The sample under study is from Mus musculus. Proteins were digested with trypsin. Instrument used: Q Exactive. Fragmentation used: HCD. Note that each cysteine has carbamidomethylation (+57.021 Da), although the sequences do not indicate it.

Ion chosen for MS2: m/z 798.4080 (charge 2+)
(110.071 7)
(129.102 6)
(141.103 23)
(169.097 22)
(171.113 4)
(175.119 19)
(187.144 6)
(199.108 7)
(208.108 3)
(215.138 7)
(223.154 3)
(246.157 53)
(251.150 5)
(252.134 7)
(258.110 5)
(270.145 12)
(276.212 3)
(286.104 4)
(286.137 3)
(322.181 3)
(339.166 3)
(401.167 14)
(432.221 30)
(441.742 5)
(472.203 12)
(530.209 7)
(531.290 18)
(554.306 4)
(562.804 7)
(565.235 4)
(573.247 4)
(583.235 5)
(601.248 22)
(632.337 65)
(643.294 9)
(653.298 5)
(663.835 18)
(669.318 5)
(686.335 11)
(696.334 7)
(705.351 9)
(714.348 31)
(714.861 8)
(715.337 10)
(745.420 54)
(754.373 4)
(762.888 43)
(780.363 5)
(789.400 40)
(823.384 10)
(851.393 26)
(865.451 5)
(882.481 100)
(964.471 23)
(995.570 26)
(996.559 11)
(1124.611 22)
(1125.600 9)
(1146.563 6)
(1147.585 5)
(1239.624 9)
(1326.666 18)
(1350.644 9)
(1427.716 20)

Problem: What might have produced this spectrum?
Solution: APTSDEIHITVGEAR
How sure: 99%

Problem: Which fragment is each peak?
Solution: 175.119 y1, 246.157 y2, 432.221 y4, 531.290 y5, 632.337 y6, 745.420 y7, 882.481 y8, 441.742 y8(2+), 995.570 y9, 1124.611 y10, 562.804 y10(2+), 1239.624 y11, 1326.666 y12, 663.835 y12(2+), 1427.716 y13, 762.888 y14(2+), 169.097 b2, 270.145 b3, 472.203 b5, 601.248 b6, 851.393 b8, 964.471 b9, 1350.644 b13, 865.451 y8-NH3, 705.351 y13-H2O(2+), 754.373 y14-NH3(2+), 252.134 b3-H2O, 339.166 b4-H2O, 583.235 b6-H2O, 141.103 a2, 789.400 parent-H2O(2+), 171.113 int. PT-CO, 187.144 int. IT-CO, 199.108 int. PT, 215.138 int. IT, 223.154 int. IH-CO, 251.150 int. IH, 258.110 int. GEA, 401.167 int. PTSD, 530.209 int. PTSDE, 643.294 int. PTSDEI, 110.071 imm. H